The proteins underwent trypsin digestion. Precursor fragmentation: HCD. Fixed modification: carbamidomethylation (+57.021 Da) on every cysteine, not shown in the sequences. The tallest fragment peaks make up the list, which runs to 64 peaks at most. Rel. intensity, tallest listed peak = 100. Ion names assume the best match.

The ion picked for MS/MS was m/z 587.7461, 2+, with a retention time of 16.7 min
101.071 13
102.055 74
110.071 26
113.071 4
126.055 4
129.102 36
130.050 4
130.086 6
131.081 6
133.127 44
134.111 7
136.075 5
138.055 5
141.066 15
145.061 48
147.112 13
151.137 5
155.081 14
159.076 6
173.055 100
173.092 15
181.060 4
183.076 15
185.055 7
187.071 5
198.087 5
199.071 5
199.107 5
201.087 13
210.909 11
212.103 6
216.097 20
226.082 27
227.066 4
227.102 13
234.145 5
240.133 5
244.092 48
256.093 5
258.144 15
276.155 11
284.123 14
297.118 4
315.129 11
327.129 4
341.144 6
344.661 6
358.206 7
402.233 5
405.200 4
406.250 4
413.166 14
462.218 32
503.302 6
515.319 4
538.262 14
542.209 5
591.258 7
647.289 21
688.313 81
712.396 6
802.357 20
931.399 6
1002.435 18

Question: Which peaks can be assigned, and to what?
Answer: y1 +K at 147.112 | y2 +E at 276.155 | y3 +E at 405.200 | y4 +G at 462.218 | y5 +E at 591.258 | y6 +P at 688.313 | y6²⁺ at 344.661 | y7 +N at 802.357 | y8 +E at 931.399 | y9 +A at 1002.435 | b1 +[+43.0058]-E at 173.055 | b2 +A at 244.092 | y1-H2O at 129.102 | y1-NH3 at 130.086 | y2-H2O at 258.144 | b2-H2O at 226.082 | a1 at 145.061 | a2 at 216.097 | internal EG-CO at 159.076 | internal AE-CO at 173.092 | internal AE-H2O at 183.076 | internal EG at 187.071 | internal PE-CO at 199.107 | internal AE at 201.087 | internal NP at 212.103 | internal PE at 227.102 | internal PEG at 284.123 | internal AEN-H2O at 297.118 | internal AEN at 315.129 | internal ENP at 341.144 | internal PEGE at 413.166 | internal PEGEE at 542.209 | Imm-E at 102.055

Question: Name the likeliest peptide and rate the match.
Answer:
1. [+43.0058]-EAENPEGEEK (prob. 0.99)

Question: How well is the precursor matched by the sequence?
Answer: The calculated m/z equals 587.7466; accordingly, the error equals -0.8 ppm.

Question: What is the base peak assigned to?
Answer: Identity of m/z 173.055: b1 - the first residue (E), charge 1+.

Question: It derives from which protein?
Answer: Hepatoma-derived growth factor (HDGF, P51858), residues 171 to 180.